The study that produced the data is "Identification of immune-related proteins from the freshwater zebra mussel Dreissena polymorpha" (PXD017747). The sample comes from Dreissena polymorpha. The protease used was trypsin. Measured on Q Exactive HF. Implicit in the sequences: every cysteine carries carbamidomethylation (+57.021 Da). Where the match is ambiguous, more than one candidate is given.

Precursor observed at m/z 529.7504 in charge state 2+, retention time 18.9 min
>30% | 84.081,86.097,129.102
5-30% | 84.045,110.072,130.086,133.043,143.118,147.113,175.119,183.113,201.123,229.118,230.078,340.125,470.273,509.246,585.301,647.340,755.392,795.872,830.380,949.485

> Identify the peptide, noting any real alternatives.
1) LDNMDSHVK, 98%

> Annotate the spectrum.
- Imm-K-NH3, 84.08
- Imm-L/I, 86.10
- Imm-H, 110.07
- y(1)-H2O, 129.10
- y(1)-NH3, 130.09
- y(1), 147.11
- a(2), 201.12
- b(2), 229.12
- internal-DN, 230.08
- internal-DSH, 340.13
- y(4), 470.27
- y(5), 585.30
- y(7), 830.38

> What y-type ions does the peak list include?
y1, y4, y5 and y7.

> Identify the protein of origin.
Uncharacterized protein (DPMN_188228, A0A9D4DR89), residues 87 to 95 (other genes whose proteins hold it: 1).

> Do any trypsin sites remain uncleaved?
No missed cleavages.

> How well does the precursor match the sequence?
The error is 0.0 ppm, given a calculated m/z of 529.7504.